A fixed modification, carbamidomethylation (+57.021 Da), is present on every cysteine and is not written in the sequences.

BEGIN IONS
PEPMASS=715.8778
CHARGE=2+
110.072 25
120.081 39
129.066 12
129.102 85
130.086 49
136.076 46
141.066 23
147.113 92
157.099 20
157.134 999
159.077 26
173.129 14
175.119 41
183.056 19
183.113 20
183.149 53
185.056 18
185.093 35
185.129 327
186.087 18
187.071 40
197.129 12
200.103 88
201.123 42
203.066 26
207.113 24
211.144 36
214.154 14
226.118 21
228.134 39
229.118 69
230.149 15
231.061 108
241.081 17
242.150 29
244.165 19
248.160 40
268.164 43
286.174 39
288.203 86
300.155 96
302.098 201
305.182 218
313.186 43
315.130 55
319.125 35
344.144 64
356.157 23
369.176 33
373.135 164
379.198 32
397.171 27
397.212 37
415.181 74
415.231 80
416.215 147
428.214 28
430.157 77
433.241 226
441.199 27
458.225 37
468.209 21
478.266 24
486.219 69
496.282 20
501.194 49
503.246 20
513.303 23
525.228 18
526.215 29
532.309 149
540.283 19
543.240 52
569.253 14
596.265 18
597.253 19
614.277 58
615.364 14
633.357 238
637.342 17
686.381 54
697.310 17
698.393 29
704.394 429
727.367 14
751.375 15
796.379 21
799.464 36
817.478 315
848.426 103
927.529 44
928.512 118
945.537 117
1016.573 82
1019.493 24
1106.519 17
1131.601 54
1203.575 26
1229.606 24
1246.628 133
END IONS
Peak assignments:
y1 +K 147.113
y2 +T 248.160
y3 +G 305.182
y4 +Q 433.241
y5 +V 532.309
y6 +T 633.357
y7 +A 704.394
y8 +L 817.478
y9 +Q 945.537
y10 +A 1016.573
y11 +D 1131.601
y12 +D 1246.628
b2 +AI 185.129
b3 +D 300.155
b4 +D 415.181
b5 +A 486.219
b6 +Q 614.277
b7 +L 727.367
y1-18 129.102
y1-17 130.086
y2-18 230.149
y4-18 415.231
y4-17 416.215
y7-18 686.381
y8-18 799.464
y9-18 927.529
y9-17 928.512
y12-17 1229.606
b4-18 397.171
b5-18 468.209
b6-18 596.265
b6-17 597.253
a2 157.134
a5 458.225
internal-GT-18 141.066
internal-GT 159.077
internal-TV-28 173.129
internal-TV-18 183.113
internal-QG 186.087
internal-DA 187.071
internal-AQ 200.103
internal-TV 201.123
internal-DD-28 203.066
internal-QL-28 214.154
internal-VQ 228.134
internal-ID 229.118
internal-DD 231.061
internal-QL 242.150
internal-LAT-18 268.164
internal-LAT 286.174
internal-DDA 302.098
internal-AQL 313.186
internal-DAQ 315.130
internal-IDD 344.144
internal-DAQL 428.214
internal-DDAQ 430.157
Interpretation: AIDDAQLATVQGTK (99%)
Formula: C60H103N17O23
Theoretical neutral mass: 1429.7413 Da
Intensity explained: 80%
Cleavage: one end was not made by the enzyme
Order not fixed by the main ion series: A1-I2

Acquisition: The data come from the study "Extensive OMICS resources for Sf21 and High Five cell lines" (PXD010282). The study covers Spodoptera frugiperda and Trichoplusia ni. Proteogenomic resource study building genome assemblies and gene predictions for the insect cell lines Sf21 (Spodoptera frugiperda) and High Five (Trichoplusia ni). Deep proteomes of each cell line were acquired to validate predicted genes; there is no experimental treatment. The sample: strain: Sf21; material: cells; extract: tryptic peptides, high pH reversed-phase prefractionated; method: MaxQuant Andromeda peak list, HCD FTMS. enzyme=trypsin. Processing: isotope clusters collapsed and converted to charge 1; other peaks left as measured.